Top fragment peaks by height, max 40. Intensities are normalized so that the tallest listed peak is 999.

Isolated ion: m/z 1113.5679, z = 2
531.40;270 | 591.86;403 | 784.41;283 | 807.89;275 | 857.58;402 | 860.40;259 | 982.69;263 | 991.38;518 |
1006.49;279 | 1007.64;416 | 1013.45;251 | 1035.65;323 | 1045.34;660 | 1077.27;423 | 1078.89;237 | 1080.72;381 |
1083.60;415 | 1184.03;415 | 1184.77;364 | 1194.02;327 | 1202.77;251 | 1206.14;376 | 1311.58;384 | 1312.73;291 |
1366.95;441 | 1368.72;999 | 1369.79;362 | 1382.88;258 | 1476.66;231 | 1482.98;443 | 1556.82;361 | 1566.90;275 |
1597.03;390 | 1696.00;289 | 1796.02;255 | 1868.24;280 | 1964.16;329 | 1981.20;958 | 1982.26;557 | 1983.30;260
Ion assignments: 531.40 (y5+); 860.40 (y8+); 1202.77 (y11+); 1556.82 (y14+); 807.89 (y15++); 1366.95 (b13+); 1566.90 (b15+); 1696.00 (b16+); 1981.20 (b19+); 991.38 (b19++); 1006.49 (y19++ or b10-H2O+); 1982.26 (b19+ 13C)
Best match: ITGIEVGPEQRADEAEVADVK
Confidence: 90%
Mods: none | Elemental formula: C94H156N26O36 | Theoretical neutral mass: 2225.1176 Da | Error: +1.7 ppm | Bonds covered: 7 of 20 | Protein match: Zinc finger protein (JK351_07170, A0A8T5C085) | Position in protein: 99-119

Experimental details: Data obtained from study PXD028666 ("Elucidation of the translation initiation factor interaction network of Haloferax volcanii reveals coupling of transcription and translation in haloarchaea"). The sample was sourced from Haloferax volcanii. The sample: material: cytoplasmic extract, nickel affinity eluate; extract: His6-tag co-affinity isolation, tryptic digest. Proteolytic enzyme: trypsin. Precursors were fragmented using CID; instrument: LTQ Orbitrap Velos. The fragment scans are low resolution (about ±0.5 m/z).